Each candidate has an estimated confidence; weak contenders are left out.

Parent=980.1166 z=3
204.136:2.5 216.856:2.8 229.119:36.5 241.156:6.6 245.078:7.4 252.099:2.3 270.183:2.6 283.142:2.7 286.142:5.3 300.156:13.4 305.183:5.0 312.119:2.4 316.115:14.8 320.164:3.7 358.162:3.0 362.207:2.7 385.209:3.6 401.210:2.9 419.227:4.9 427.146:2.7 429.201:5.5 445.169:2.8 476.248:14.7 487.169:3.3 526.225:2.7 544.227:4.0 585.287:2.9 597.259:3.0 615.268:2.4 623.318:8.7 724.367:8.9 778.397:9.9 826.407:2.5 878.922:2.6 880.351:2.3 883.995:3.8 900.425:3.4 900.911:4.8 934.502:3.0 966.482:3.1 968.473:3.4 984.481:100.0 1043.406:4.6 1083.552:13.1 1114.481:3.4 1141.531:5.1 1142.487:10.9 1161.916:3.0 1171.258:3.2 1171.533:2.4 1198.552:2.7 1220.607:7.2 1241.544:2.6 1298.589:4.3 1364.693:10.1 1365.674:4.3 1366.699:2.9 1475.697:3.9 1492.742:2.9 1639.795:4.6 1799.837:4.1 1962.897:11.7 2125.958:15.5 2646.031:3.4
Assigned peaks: no assignments
Peptide: unassigned
Neutral mass: 2937.328 Da

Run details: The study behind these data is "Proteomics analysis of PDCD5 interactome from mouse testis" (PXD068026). The material is from Mus musculus. Sample details: material: testis; genotype: wild type; extract: PDCD5 immunoprecipitate. The protein sample was treated with trypsin for digestion. Data acquired on Q Exactive Plus. Charge deconvolution was applied to those fragments whose charge was readable.